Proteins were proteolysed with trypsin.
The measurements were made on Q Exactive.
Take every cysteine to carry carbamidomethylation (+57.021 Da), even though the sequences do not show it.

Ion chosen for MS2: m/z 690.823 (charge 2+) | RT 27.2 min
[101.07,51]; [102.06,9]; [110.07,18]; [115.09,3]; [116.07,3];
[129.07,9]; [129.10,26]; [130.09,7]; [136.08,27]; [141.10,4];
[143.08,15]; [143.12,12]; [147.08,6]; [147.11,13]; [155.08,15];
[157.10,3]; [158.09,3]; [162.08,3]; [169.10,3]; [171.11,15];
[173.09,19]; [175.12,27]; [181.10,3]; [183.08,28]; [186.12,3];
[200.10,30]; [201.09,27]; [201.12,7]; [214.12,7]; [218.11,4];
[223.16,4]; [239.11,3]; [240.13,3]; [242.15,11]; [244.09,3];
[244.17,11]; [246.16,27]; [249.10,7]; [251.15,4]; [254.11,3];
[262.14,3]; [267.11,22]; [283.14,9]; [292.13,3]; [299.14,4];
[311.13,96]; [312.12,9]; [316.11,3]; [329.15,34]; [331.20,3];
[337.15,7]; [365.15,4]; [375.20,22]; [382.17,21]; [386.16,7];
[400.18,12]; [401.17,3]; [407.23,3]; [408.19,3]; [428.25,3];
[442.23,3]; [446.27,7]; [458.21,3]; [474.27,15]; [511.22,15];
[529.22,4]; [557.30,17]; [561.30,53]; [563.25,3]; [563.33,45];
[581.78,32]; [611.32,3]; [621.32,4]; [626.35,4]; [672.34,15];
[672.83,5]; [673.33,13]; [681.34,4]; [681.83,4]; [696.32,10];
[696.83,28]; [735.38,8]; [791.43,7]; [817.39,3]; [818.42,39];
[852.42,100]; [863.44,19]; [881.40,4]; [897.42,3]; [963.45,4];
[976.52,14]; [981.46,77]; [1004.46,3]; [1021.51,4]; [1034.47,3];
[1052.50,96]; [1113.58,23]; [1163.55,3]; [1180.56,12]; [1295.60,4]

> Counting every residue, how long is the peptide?
A total of 12 residues.

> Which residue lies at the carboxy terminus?
It is arginine (R).

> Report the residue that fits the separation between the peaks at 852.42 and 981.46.
gap=129.04; residue=glutamate (E); residue mass=129.04

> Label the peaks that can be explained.
m/z 852.42: y7
m/z 1052.50: y9
m/z 311.13: b3-H2O
m/z 981.46: y8
m/z 561.30: y5
m/z 101.07: Q immonium
m/z 329.15: b3
m/z 581.78: y10-H2O^2
m/z 200.10: int(AQ)
m/z 183.08: b2-H2O
m/z 246.16: y2
m/z 201.09: b2
m/z 175.12: y1
m/z 136.08: Y immonium
m/z 375.20: y3
m/z 382.17: b4-H2O
m/z 173.09: a2
m/z 672.34: y6-NH3
m/z 511.22: b5-H2O
m/z 474.27: y4
m/z 1180.56: y10
m/z 400.18: b4
m/z 312.12: b3-NH3
m/z 102.06: a1
m/z 963.45: y8-H2O
m/z 529.22: b5
m/z 292.13: int(YQ)
m/z 158.09: y1-NH3

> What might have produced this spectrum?
#1 EAQAEYQSVEAR: 99%